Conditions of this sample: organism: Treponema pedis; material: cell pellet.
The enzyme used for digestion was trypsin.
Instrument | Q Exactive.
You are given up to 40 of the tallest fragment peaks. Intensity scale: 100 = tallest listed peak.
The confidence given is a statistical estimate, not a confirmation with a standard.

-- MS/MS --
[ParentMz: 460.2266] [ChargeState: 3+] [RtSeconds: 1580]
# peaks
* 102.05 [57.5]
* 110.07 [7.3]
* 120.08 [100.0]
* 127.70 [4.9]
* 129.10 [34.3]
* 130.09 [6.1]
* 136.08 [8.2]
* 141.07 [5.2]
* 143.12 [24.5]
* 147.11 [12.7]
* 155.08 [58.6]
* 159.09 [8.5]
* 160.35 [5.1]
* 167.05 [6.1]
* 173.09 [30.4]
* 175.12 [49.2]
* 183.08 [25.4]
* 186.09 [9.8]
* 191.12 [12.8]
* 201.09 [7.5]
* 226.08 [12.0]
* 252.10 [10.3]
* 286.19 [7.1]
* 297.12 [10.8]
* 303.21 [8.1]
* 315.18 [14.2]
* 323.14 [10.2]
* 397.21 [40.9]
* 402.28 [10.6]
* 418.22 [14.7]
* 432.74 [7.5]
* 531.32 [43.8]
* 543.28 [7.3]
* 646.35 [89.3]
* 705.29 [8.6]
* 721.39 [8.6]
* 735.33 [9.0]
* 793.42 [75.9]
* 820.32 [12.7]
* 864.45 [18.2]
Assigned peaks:
- y(1) +R, 175.12
- y(2) +K, 303.21
- y(3) +V, 402.28
- y(4) +E, 531.32
- y(5) +D, 646.35
- y(6) +F, 793.42
- y(6)^2, 397.21
- y(7) +A, 864.45
- y(7)^2, 432.74
- b(2) +EA, 201.09
- y(2)-NH3, 286.19
- b(2)-H2O, 183.08
- a(1), 102.05
- a(2), 173.09
- int NA, 186.09
- Imm-F, 120.08
Match: EAENAAFDEVKR (near certain)
Mods: none | Error: +4.0 ppm | Bond coverage: 8 of 11 | Stretches of unproven order: E1-A2, E3-A5